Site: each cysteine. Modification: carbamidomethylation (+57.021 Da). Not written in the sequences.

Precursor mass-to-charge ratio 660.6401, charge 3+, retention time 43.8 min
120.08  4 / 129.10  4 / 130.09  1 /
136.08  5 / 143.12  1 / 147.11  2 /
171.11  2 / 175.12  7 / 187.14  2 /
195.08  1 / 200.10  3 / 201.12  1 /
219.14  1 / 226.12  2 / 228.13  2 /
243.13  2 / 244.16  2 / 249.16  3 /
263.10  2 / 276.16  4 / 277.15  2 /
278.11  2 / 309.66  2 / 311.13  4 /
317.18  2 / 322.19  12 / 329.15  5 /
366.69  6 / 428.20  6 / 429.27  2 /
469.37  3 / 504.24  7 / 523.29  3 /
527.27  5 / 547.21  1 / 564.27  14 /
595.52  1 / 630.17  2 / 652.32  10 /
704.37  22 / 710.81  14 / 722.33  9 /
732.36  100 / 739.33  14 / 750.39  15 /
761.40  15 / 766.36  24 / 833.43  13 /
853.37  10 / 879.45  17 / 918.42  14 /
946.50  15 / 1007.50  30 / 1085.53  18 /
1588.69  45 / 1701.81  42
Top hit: EAQVVFDCIADPASGASSR
Assignment confidence: fairly confident
Other possibilities: -
Mods: only the fixed ones | Molecular formula: C82H130N24O31S | Monoisotopic mass: 1978.9055 Da | Error: -3.5 ppm | Explained intensity: 29% | Bond coverage: 6 of 18 | Protein's organism: Chlamydomonas reinhardtii | Precursor neutral mass: 1978.898 Da | Residues whose order the peaks leave open: E1-Q3, F6-I9, A10-D11, P12-A13, S14-S18
Explained peaks:
120.08  4 "immonium F" / 129.10  4 "unknown" / 130.09  1 "unknown" /
136.08  5 "unknown" / 143.12  1 "unknown" / 147.11  2 "unknown" /
171.11  2 "unknown" / 175.12  7 "y1" / 187.14  2 "unknown" /
195.08  1 "unknown" / 200.10  3 "unknown" / 201.12  1 "unknown" /
219.14  1 "unknown" / 226.12  2 "unknown" / 228.13  2 "unknown" /
243.13  2 "unknown" / 244.16  2 "unknown" / 249.16  3 "unknown" /
263.10  2 "unknown" / 276.16  4 "unknown" / 277.15  2 "unknown" /
278.11  2 "unknown" / 309.66  2 "unknown" / 311.13  4 "b3-18" /
317.18  2 "unknown" / 322.19  12 "unknown" / 329.15  5 "b3" /
366.69  6 "y8^2" / 428.20  6 "unknown" / 429.27  2 "unknown" /
469.37  3 "unknown" / 504.24  7 "unknown" / 523.29  3 "unknown" /
527.27  5 "b5" / 547.21  1 "unknown" / 564.27  14 "y6" /
595.52  1 "unknown" / 630.17  2 "unknown" / 652.32  10 "unknown" /
704.37  22 "unknown" / 710.81  14 "unknown" / 722.33  9 "unknown" /
732.36  100 "y8" / 739.33  14 "unknown" / 750.39  15 "unknown" /
761.40  15 "unknown" / 766.36  24 "unknown" / 833.43  13 "unknown" /
853.37  10 "unknown" / 879.45  17 "unknown" / 918.42  14 "y10" /
946.50  15 "unknown" / 1007.50  30 "unknown" / 1085.53  18 "unknown" /
1588.69  45 "unknown" / 1701.81  42 "unknown"

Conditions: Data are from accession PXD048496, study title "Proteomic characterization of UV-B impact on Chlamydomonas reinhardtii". Taxonomy: Chlamydomonas reinhardtii. Digestion: trypsin. The mass spectrometer used for acquisition was Q Exactive HF.